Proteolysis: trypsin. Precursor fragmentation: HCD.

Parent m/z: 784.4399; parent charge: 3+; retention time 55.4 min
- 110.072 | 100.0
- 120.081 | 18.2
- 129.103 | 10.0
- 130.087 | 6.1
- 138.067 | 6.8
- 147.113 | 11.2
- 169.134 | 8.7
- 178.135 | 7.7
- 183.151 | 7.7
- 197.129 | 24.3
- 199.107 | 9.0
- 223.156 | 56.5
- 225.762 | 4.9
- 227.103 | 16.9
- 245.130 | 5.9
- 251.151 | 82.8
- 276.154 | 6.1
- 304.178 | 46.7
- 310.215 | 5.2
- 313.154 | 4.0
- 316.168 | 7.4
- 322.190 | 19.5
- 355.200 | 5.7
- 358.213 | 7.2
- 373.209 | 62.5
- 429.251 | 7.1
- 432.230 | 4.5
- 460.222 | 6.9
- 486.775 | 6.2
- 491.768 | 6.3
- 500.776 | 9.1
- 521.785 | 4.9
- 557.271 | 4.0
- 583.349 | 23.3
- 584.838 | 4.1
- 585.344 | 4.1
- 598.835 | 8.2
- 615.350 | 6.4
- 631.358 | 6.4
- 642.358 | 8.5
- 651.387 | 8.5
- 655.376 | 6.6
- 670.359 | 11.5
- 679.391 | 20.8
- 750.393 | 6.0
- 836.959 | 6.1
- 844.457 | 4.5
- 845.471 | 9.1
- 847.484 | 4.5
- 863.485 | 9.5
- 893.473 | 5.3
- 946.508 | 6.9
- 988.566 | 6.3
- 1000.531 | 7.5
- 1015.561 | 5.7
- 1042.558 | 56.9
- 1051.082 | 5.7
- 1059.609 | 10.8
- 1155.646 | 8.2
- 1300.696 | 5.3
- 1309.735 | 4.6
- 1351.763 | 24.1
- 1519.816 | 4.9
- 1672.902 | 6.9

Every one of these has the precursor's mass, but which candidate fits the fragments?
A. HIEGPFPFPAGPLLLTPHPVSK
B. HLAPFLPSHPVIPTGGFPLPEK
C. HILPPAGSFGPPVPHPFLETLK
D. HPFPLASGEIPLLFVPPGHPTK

HLAPFLPSHPVIPTGGFPLPEK, listed as B. Matched b and y ions per candidate: 4 for A, 22 for B, 4 for C and 3 for D.

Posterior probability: 90%
Peak identities:
immonium H: 110.072
immonium F: 120.081
y1-H2O: 129.103
y1-NH3: 130.087
y1: 147.113
internal PV-CO: 169.134
internal PV: 197.129
internal PT: 199.107
a2: 223.156
internal PE: 227.103
internal PF: 245.130
b2: 251.151
y2: 276.154
b3-H2O: 304.178
internal PVI: 310.215
internal PTGG: 313.154
internal APF: 316.168
b3: 322.190
y3-H2O: 355.200
internal PFL: 358.213
y3: 373.209
internal LAPF: 429.251
internal PTGGF: 460.222
b9-H2O^2: 491.768
b9^2: 500.776
y10^2: 521.785
internal PTGGFP: 557.271
y5: 583.349
b11^2: 598.835
internal PSHPVI: 631.358
b12^2: 655.376
b6: 679.391
y16^2: 836.959
y8: 844.457
b8-H2O: 845.471
b8: 863.485
b9: 1000.531
y19^2: 1015.561
y10: 1042.558
y20^2: 1051.082
y11: 1155.646
b12: 1309.735
y13: 1351.763
y16: 1672.902